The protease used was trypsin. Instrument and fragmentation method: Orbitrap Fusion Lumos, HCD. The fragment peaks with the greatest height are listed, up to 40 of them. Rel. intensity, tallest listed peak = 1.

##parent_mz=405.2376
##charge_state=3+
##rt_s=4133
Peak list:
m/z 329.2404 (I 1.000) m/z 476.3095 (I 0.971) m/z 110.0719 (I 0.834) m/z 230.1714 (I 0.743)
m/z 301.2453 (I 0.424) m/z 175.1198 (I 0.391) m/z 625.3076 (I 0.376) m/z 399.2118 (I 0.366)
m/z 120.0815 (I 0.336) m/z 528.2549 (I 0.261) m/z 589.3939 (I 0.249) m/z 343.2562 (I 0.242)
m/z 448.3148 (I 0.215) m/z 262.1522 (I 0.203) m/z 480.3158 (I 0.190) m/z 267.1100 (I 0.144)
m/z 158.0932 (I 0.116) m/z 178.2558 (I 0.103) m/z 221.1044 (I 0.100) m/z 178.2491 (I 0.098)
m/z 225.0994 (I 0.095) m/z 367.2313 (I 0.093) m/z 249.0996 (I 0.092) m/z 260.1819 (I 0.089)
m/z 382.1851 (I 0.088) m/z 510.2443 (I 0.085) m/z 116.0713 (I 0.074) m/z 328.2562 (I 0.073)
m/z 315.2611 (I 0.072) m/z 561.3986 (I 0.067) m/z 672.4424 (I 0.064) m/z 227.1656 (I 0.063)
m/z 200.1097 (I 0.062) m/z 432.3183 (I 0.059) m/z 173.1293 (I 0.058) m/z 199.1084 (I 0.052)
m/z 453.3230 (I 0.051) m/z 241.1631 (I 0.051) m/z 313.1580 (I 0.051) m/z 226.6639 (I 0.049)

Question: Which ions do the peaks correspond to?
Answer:
- y(1) +R, 175.1198
- y(2) +S, 262.1522
- y(3) +H, 399.2118
- y(3) 2+, 200.1097
- y(4) +E, 528.2549
- y(5) +P, 625.3076
- y(5) 2+, 313.1580
- b(1) +(+229.16)-V, 329.2404
- b(2) +F, 476.3095
- b(3) +L, 589.3939
- y(1)-NH3, 158.0932
- y(3)-NH3, 382.1851
- y(4)-H2O, 510.2443
- a(1), 301.2453
- a(2), 448.3148
- a(3), 561.3986
- internal HS, 225.0994
- internal EH-H2O, 249.0996
- internal EH, 267.1100
- H immonium, 110.0719
- F immonium, 120.0815
- cleaved tag, 230.1714

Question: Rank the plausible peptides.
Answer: (+229.16)-VFLPEHSR
Confidence: 99%
Other possibilities: none

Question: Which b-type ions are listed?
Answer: b1, b2 and b3.

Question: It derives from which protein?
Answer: AAA ATPase (Dhaf_1718, B8FPV0), residues 99 to 106.

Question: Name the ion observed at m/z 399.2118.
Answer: m/z 399.2118 represents y(3), namely the last 3 residues (HSR), charge 1+.

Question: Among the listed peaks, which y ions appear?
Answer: y1, y2, y3, y4 and y5.